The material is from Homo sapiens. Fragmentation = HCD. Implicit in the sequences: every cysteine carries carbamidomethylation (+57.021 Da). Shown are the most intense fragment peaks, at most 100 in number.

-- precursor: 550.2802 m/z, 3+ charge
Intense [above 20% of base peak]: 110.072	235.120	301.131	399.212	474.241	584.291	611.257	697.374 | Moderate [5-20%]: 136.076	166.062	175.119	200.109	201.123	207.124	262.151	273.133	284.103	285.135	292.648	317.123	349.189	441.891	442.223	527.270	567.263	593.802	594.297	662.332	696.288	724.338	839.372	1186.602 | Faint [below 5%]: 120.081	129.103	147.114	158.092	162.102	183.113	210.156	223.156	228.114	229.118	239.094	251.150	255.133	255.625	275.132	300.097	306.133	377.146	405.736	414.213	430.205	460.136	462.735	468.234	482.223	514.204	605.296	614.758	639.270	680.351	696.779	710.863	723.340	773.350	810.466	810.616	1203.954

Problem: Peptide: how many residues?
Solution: Residues: 14.

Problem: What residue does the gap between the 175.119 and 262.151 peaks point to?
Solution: That is a gap of 87.032, so it matches serine (S) (residue mass 87.032).

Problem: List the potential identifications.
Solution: LDPHFNDILGQHSR (prob. 99%)

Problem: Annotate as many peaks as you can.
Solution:
110.072 → immonium H
120.081 → immonium F
158.092 → y1-NH3
175.119 → y1
200.109 → y3²⁺
201.123 → a2
207.124 → PH-CO internal
229.118 → b2
235.120 → PH internal
255.133 → y4-H2O²⁺
255.625 → y4-NH3²⁺
262.151 → y2
285.135 → HF internal
292.648 → y5²⁺
349.189 → y6²⁺
377.146 → FND internal
399.212 → y3
405.736 → y7²⁺
441.891 → y11³⁺
474.241 → y12³⁺
514.204 → HFND internal
527.270 → y4
567.263 → y5-NH3
584.291 → y5
593.802 → y10²⁺
611.257 → PHFND internal
662.332 → y11²⁺
680.351 → y6-NH3
697.374 → y6
710.863 → y12²⁺
724.338 → b6
810.466 → y7
839.372 → b7
1186.602 → y10